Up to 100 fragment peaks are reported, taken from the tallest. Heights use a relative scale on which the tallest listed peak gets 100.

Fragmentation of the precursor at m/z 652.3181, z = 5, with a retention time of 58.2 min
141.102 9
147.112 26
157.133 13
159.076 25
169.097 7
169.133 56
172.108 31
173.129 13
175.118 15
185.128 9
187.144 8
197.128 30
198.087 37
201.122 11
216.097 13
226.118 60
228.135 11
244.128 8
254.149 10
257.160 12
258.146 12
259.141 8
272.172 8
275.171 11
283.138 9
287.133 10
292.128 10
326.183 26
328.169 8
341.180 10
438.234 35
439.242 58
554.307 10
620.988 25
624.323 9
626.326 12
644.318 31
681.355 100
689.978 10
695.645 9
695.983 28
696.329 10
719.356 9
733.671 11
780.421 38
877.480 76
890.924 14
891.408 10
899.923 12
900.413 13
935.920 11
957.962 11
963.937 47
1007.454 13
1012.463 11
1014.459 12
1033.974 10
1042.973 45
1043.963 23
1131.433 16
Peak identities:
* 681.355 = y(6)
* 877.480 = y(8)
* 226.118 = int. PQ
* 439.242 = y(8)²⁺
* 169.133 = int. PV-CO
* 963.937 = b(17)²⁺
* 1042.973 = b(19)²⁺
* 780.421 = y(7)
* 198.087 = b(3)-H2O
* 438.234 = y(3)
* 197.128 = int. PV
* 147.112 = y(1)
* 159.076 = b(2)
* 216.097 = b(3)
* 258.146 = y(2)-NH3
* 257.160 = y(2)-H2O
* 1014.459 = b(18)²⁺
* 275.171 = y(2)
* 287.133 = b(4)
* 341.180 = y(6)²⁺
* 1033.974 = b(19)-H2O²⁺
* 254.149 = int. PVG
* 292.128 = int. YQ
* 695.645 = b(19)³⁺
* 283.138 = int. GPQ
* 141.102 = int. AP-CO
* 259.141 = a(4)
* 244.128 = int. VGS
* 169.097 = int. AP
Candidate peptides: {"ASGANYTFHKESSRFQDTGPQAPVGSVYQK": "strong"}
PTMs: none
Explained intensity: 64%
Source protein: Drebrin-like protein (DBNL, A0A5F5PJ10)
Residues: 271-300
Neutral mass: 3256.554 Da

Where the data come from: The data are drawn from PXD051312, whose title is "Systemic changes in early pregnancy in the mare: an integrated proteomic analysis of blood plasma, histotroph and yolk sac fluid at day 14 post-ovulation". Source species: Equus caballus. Plasma lysed in Na2CO3 with inhibitors, sonicated, urea/thiourea denatured, reduced (DTT), alkylated (iodoacetamide), Lys-C/trypsin digested, lipids precipitated with formic acid, desalted; processed in batches of 12; LC-MS/MS on Orbitrap (Exactive Plus / Exploris 480). The digest was prepared with trypsin. Frag. method: HCD.